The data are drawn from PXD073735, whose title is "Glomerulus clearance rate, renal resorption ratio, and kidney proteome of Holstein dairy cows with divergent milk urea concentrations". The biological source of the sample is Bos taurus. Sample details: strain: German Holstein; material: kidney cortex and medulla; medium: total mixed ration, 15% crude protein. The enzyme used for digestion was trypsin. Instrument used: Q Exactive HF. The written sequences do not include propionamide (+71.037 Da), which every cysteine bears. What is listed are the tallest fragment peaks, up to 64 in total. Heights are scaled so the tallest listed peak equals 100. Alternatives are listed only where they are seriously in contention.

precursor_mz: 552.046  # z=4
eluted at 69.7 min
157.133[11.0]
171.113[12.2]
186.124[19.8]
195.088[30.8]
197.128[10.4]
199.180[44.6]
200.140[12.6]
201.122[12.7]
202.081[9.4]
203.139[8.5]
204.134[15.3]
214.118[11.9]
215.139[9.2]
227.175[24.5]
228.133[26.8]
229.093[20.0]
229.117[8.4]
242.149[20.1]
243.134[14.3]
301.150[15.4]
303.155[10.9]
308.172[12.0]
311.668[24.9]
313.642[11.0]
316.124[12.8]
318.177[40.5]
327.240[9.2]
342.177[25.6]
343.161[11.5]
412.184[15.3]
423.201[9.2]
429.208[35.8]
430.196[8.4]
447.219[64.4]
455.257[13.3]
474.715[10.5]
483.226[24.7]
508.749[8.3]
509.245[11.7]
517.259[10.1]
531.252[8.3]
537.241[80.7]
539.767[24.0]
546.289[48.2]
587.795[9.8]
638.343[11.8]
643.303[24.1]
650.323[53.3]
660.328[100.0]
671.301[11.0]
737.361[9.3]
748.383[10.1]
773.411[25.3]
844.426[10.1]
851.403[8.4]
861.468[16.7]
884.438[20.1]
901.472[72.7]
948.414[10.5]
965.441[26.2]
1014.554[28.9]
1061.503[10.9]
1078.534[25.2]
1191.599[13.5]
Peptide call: GHLDNISNNLLIGAINVENGK
Assignment confidence: 99%
Formula: C94H157N29O32
Theoretical neutral mass: 2204.1549 Da
Intensity explained: 85%
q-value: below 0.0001
Source protein: Aconitate hydratase, mitochondrial (ACO2, P20004)
Protein positions: 608-628
Organism: Bos taurus
Measured neutral mass: 2204.155 Da
Ion assignments:
171.11  internal IG
186.12  y2-H2O
195.09  b2
199.18  internal LL-CO
200.14  internal NI-CO
201.12  internal IS
202.08  internal SN
204.13  y2
214.12  internal NV
227.18  internal LL
228.13  internal NI
229.09  internal NN
229.12  internal LD
242.15  internal IGA
301.15  y3-NH3
308.17  b3
316.12  internal SNN
318.18  y3
342.18  internal NNL
343.16  internal LDN
423.20  b4
429.21  y4-H2O
430.20  y4-NH3
447.22  y4
455.26  internal NNLL
474.72  b9-NH3++
483.23  b9++
509.25  a5
531.25  b10-NH3++
537.24  b5
539.77  b10++
546.29  y5
587.80  b11-NH3++
643.30  y6-NH3
650.32  b6
660.33  y6
737.36  b7
773.41  y7
851.40  b8
884.44  y9-NH3
901.47  y9
948.41  b9-NH3
965.44  b9
1014.55  y10
1061.50  b10-NH3
1078.53  b10
1191.60  b11